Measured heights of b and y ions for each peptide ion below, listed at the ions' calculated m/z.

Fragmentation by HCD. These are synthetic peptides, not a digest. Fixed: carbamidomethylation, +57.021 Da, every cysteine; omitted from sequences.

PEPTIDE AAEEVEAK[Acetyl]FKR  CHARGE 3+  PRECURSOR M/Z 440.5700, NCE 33
143.081|619 "b2+"
175.119|709 "y1+"
272.124|120 "b3+"
303.214|180 "y2+"
310.698|150 "y4++"
346.216|380 "y5++"
410.737|529 "y6++"
450.282|500 "y3+"
460.272|669 "y7++"
524.793|320 "y8++"
589.314|220 "y9++"
620.388|440 "y4+"
624.833|130 "y10++"
691.425|799 "y5+"
820.468|999 "y6+"
919.536|360 "y7+"
1048.579|90 "y8+"

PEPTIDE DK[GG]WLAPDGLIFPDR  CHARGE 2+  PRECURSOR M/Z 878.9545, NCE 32
175.119|100 "y1+"
358.172|90 "b2+"
387.199|170 "y3+"
534.267|120 "y4+"
544.251|210 "b3+"
647.351|40 "y5+"
657.336|110 "b4+"
700.372|30 "y12++"
728.373|180 "b5+"
817.457|240 "y7+"
932.484|40 "y8+"
1029.536|999 "y9+"
1100.573|599 "y10+"
1213.658|350 "y11+"
1223.642|20 "b10+"
1399.737|230 "y12+"

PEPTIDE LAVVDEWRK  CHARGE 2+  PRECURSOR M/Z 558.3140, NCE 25
185.128|500 "b2+"
284.197|375 "b3+"
416.719|250 "y6++"
466.253|999 "y7++"
501.772|375 "y8++"
618.336|250 "y4+"
733.363|624 "y5+"
832.431|749 "y6+"
931.500|375 "y7+"

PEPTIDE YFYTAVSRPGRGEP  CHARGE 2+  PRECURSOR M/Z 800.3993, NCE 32
311.139|999 "b2+"
384.709|190 "y7++"
428.225|180 "y8++"
458.236|130 "y4+"
474.202|160 "b3+"
645.333|280 "y12++"
646.287|210 "b5+"
718.868|200 "y13++"
745.356|130 "b6+"
768.411|280 "y7+"
855.443|370 "y8+"
954.512|190 "y9+"
1025.549|170 "y10+"
1126.596|130 "y11+"
1289.660|170 "y12+"

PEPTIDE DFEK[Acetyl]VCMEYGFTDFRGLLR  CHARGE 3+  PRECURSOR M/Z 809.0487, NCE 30
175.119|80 "y1+"
263.103|180 "b2+"
381.243|90 "y6++"
392.145|120 "b3+"
438.756|10 "y7++"
458.309|20 "y4+"
562.251|250 "b4+"
591.325|110 "y10++"
661.319|50 "b5+"
672.857|190 "y11++"
737.378|140 "y12++"
761.478|120 "y6+"
802.898|220 "y13++"
882.913|999 "y14++"
932.448|619 "y15++"
1017.500|240 "y16++"
1082.022|130 "y17++"